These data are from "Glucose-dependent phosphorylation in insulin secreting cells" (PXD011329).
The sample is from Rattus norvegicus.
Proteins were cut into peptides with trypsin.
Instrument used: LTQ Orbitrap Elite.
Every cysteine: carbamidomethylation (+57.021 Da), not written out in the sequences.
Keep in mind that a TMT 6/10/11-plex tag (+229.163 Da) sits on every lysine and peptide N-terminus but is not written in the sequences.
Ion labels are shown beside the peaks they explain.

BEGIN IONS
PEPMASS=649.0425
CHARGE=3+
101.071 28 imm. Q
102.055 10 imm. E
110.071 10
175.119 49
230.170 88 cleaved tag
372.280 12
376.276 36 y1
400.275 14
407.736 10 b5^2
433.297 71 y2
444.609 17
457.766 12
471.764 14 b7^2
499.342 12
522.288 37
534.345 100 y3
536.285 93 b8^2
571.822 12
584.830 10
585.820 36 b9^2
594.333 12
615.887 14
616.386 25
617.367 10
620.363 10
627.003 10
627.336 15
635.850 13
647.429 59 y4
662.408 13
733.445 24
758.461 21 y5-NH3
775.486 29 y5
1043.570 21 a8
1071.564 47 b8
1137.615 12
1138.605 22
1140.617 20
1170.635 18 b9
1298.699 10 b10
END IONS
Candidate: RLEGEGAEVQLTGK
Confidence: 0.99
Alternative assignments: nothing close
Modified residues: only the fixed ones; Formula: C78[13C]8H147N21[15N]2O27; Precursor mass error: +0.6 ppm; Share of listed intensity explained: 64%; Cleavages seen: 8 of 13; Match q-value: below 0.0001; Source protein: Serine dehydratase-like (Sdsl, A0A6N3IN21); Taxon: Rattus norvegicus; Order not fixed by the main ion series: R1-E5, G6-A7